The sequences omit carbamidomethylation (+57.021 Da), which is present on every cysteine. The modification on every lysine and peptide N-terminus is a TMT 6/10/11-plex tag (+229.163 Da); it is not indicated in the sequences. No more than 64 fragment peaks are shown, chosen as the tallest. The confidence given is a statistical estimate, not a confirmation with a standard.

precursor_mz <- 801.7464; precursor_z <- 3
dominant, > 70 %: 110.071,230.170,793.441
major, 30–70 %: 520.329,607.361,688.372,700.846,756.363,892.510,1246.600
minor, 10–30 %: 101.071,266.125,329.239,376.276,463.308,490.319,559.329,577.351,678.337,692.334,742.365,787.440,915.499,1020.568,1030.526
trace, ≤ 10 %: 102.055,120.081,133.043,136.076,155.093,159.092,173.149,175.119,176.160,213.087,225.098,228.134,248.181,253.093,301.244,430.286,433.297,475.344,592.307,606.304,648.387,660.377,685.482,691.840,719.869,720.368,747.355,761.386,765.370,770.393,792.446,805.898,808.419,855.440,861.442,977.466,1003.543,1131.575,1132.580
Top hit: VTEEVQDTDHQVWSGSK
Probability: 99%
Mods: only the fixed ones
Theoretical neutral mass: 2402.2120 Da
Error: +2.2 ppm
Share of listed intensity explained: 74%
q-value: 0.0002
Species: Rattus norvegicus
Order taken from the database: none
Identified fragments: 376.276 y1, 463.308 y2, 520.329 y3, 607.361 y4, 793.441 y5, 892.510 y6, 1020.568 y7, 329.239 b1, 430.286 b2, 559.329 b3, 688.372 b4, 787.440 b5, 915.499 b6, 1030.526 b7, 1131.575 b8, 1246.600 b9, 692.334 b10(2+), 756.363 b11(2+), 805.898 b12(2+), 1003.543 y7-17, 747.355 b11-18(2+), 301.244 a1, 660.377 a4, 225.098 int DH-28, 228.134 int VQ, 253.093 int DH, 266.125 int HQ, 101.071 imm(Q), 102.055 imm(E), 110.071 imm(H), 159.092 imm(W), 230.170 whole tag, 1132.580 b8 13C

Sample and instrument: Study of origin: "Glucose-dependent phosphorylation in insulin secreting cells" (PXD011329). The origin of the sample is Rattus norvegicus. Conditions of this sample: strain: INS-1E; material: cell lysate; medium: Krebs-Ringer bicarbonate HEPES buffer; extract: TiO2 phosphopeptide-enriched; multiplexed conditions: high glucose 16.7 mM and low glucose 2.5 mM at 5, 30 and 60 min. The sample was digested using trypsin. The instrument used was LTQ Orbitrap Elite.